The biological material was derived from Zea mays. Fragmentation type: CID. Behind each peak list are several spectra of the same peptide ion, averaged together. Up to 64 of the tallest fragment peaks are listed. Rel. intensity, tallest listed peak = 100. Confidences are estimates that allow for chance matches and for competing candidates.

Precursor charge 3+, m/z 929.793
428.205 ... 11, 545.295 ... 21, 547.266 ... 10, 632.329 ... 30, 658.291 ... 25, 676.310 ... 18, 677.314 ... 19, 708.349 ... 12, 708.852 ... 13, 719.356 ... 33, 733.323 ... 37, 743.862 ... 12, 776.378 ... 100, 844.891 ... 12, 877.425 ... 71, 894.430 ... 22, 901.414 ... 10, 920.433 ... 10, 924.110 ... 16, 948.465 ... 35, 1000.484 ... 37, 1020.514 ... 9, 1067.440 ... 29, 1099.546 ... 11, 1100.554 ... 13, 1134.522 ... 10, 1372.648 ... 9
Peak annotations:
545.295: y5
632.329: y6
719.356: y7
776.378: y8
877.425: y9
948.465: y10
1134.522: y12
708.349: y15^2
743.862: y16^2
844.891: y18^2
894.430: y19^2
547.266: b6
676.310: b7
733.323: b8
901.414: b10
1000.484: b11
1099.546: b12
1372.648: b15
428.205: b5-18
658.291: b7-18
924.110: p-17^3
708.852: y15^2 isotope
1100.554: b12 isotope
Best match: ASSTVTEGPAVVN(deam)SAPIADAATGSSPATTR
Confidence: 0.99
Chemical formula: C115H191N33O47 | Monoisotopic mass: 2786.3570 Da | Matched intensity: 89% | Backbone bonds with an ion: 15 of 29 | Stretches of unproven order: A1-T6, P9-A10, N13-S14, P16-A18, D19-A20, P26-R30